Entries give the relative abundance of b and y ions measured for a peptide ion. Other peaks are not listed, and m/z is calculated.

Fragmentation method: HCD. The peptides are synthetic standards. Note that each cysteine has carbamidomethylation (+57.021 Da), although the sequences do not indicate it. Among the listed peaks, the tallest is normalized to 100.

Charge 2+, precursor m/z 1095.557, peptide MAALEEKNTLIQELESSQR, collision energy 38
175.119|16 [y1+]
203.085|50 [b2+]
274.122|100 [b3+]
303.178|5 [y2+]
387.206|11 [b4+]
390.210|10 [y3+]
477.242|37 [y4+]
516.249|8 [b5+]
606.284|17 [y5+]
645.291|4 [b6+]
719.368|27 [y6+]
773.415|9 [y13++]
848.411|22 [y7+]
887.429|6 [b8+]
976.469|49 [y8+]
988.477|4 [b9+]
994.518|1 [y17++]
1089.553|48 [y9+]
1101.561|3 [b10+]
1202.638|32 [y10+]
1303.685|32 [y11+]
1417.728|44 [y12+]
1545.823|15 [y13+]
1674.866|7 [y14+]
1803.908|4 [y15+]

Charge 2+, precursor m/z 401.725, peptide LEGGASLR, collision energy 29
175.119|7 [y1+]
243.134|20 [b2+]
288.203|2 [y2+]
375.235|4 [y3+]
446.272|2 [y4+]
503.294|5 [y5+]
560.315|100 [y6+]
689.358|35 [y7+]

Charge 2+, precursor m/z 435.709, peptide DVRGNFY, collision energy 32
182.081|74 [y1+]
215.103|2 [b2+]
271.638|1 [b5++]
329.150|10 [y2+]
345.172|2 [b6++]
371.204|7 [b3+]
428.225|5 [b4+]
443.193|7 [y3+]
542.268|100 [b5+]
656.315|8 [y5+]
689.337|45 [b6+]

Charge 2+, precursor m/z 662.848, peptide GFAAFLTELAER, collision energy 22
175.119|8 [y1+]
205.097|26 [b2+]
276.134|60 [b3+]
304.162|19 [y2+]
347.171|48 [b4+]
375.199|24 [y3+]
416.232|1 [y7++]
488.283|22 [y4+]
489.766|5 [y8++]
494.240|39 [b5+]
525.285|4 [y9++]
560.803|11 [y10++]
607.324|38 [b6+]
617.325|33 [y5+]
634.338|2 [y11++]
708.372|10 [b7+]
718.373|100 [y6+]
831.457|81 [y7+]
837.414|6 [b8+]
950.498|8 [b9+]
978.525|74 [y8+]
1021.535|6 [b10+]
1049.563|29 [y9+]
1120.600|15 [y10+]
1150.578|2 [b11+]

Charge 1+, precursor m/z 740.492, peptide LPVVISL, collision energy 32
211.144|31 [b2+]
219.134|9 [y2+]
310.213|59 [b3+]
409.281|100 [b4+]
522.365|20 [b5+]
609.397|13 [b6+]
627.408|6 [y6+]

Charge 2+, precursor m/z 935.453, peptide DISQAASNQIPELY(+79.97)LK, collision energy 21
147.113|2 [y1+]
229.118|4 [b2+]
260.197|11 [y2+]
444.209|3 [b4+]
503.227|15 [y3+]
515.246|12 [b5+]
586.283|12 [b6+]
616.311|5 [y4+]
673.315|4 [b7+]
745.353|2 [y5+]
777.882|4 [y13++]
787.358|4 [b8+]
821.398|12 [y14++]
842.406|100 [y6+]
915.417|14 [b9+]
955.490|15 [y7+]
1028.501|46 [b10+]
1083.549|2 [y8+]
1197.592|7 [y9+]
1254.596|1 [b12+]
1284.624|15 [y10+]
1355.661|10 [y11+]
1367.680|3 [b13+]
1426.698|5 [y12+]
1610.710|2 [b14+]

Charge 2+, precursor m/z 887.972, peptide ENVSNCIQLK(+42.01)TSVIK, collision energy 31
147.113|18 [y1+]
244.093|94 [b2+]
260.197|28 [y2+]
343.161|25 [b3+]
359.265|9 [y3+]
430.193|7 [b4+]
446.297|34 [y4+]
544.236|10 [b5+]
547.345|53 [y5+]
704.267|10 [b6+]
717.451|58 [y6+]
817.351|2 [b7+]
830.535|58 [y7+]
958.593|100 [y8+]
1071.677|56 [y9+]
1231.708|46 [y10+]
1345.751|41 [y11+]
1432.783|71 [y12+]
1531.851|6 [y13+]

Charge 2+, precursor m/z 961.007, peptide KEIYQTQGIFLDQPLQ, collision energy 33
147.076|58 [y1+]
258.145|3 [b2+]
260.160|28 [y2+]
357.213|100 [y3+]
371.229|8 [b3+]
474.743|2 [b8++]
485.272|5 [y4+]
531.285|1 [b9++]
534.292|6 [b4+]
604.819|2 [b10++]
662.351|7 [b5+]
763.398|5 [b6+]
831.430|2 [b14++]
860.451|2 [y7+]
891.457|6 [b7+]
948.479|7 [b8+]
1061.563|17 [b9+]
1208.631|7 [b10+]
1321.715|2 [b11+]
1436.742|3 [b12+]
1564.801|2 [b13+]

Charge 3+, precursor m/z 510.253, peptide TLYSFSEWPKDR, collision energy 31
175.119|20 [y1+]
215.139|38 [b2+]
258.150|3 [y4++]
290.146|6 [y2+]
351.190|9 [y5++]
378.202|1 [b3+]
415.711|4 [y6++]
418.241|6 [y3+]
459.227|22 [y7++]
515.294|100 [y4+]
532.762|38 [y8++]
576.278|55 [y9++]
657.809|68 [y10++]
701.373|58 [y5+]
714.351|3 [y11++]
830.416|24 [y6+]
917.448|54 [y7+]
1064.516|23 [y8+]
1151.548|15 [y9+]

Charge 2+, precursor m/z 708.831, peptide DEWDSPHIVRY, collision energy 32
182.081|5 [y1+]
245.077|24 [b2+]
338.182|19 [y2+]
344.200|24 [y5++]
392.727|18 [y6++]
431.156|8 [b3+]
436.243|9 [y7++]
437.251|28 [y3+]
493.756|9 [y8++]
546.183|8 [b4+]
550.335|26 [y4+]
586.796|21 [y9++]
618.294|3 [b10++]
633.215|6 [b5+]
687.394|23 [y5+]
784.446|100 [y6+]
867.327|11 [b7+]
871.478|77 [y7+]
980.411|3 [b8+]
986.505|71 [y8+]
1079.479|4 [b9+]
1172.585|21 [y9+]

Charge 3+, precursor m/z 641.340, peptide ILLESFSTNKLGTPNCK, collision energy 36
147.113|8 [y1+]
227.175|87 [b2+]
307.143|36 [y2+]
340.259|5 [b3+]
421.186|12 [y3+]
518.239|100 [y4+]
566.793|2 [y10++]
610.309|13 [y11++]
619.287|15 [y5+]
676.308|49 [y6+]
683.843|7 [y12++]
727.359|22 [y13++]
789.392|38 [y7+]
791.880|18 [y14++]
848.422|16 [y15++]
904.964|2 [y16++]
917.487|13 [y8+]
1031.530|14 [y9+]
1132.578|12 [y10+]
1219.610|21 [y11+]
1366.678|3 [y12+]
1453.710|6 [y13+]

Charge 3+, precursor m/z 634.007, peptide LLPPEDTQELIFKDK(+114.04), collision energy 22
227.175|17 [b2+]
261.156|2 [y1+]
326.177|1 [y4++]
376.183|2 [y2+]
382.719|3 [y5++]
439.261|2 [y6++]
504.278|3 [y3+]
651.346|17 [y4+]
764.430|10 [y5+]
788.896|6 [y12++]
837.423|100 [y13++]
877.514|2 [y6+]
894.457|1 [b8+]
1023.499|4 [b9+]
1136.583|1 [b10+]

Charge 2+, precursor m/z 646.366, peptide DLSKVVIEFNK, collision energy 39
147.113|100 [y1+]
229.118|70 [b2+]
261.156|89 [y2+]
316.150|25 [b3+]
408.224|86 [y3+]
444.245|23 [b4+]
488.795|5 [y8++]
532.311|5 [y9++]
537.267|59 [y4+]
543.314|64 [b5+]
642.382|38 [b6+]
650.351|54 [y5+]
749.419|70 [y6+]
755.466|11 [b7+]
848.488|57 [y7+]
884.509|9 [b8+]
976.583|16 [y8+]
1063.615|16 [y9+]